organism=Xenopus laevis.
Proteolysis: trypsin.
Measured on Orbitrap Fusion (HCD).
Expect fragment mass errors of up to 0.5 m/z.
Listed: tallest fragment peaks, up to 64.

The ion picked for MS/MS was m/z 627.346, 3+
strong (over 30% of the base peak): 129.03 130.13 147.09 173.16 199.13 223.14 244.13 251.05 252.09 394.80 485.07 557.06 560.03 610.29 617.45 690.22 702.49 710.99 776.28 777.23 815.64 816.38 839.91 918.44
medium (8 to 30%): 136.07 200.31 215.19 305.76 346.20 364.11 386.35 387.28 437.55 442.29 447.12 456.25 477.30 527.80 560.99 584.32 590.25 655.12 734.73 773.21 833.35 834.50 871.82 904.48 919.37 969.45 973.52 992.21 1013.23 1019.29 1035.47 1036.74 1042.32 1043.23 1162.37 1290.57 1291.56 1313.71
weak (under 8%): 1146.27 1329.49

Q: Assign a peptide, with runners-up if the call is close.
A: HLLLLGSELANARDETK (very strong)

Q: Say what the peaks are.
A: y1-H2O = 129.03; y15 2+ = 815.64; a2 = 223.14; y1 = 147.09; b2 = 251.05; y11 2+ = 617.45; y13 2+ = 702.49; y8 = 904.48; y16 2+ = 871.82; y7 = 833.35; b5 = 590.25; b4 = 477.30; b3 = 364.11; b3-H2O = 346.20; y12 = 1290.57; y10 = 1146.27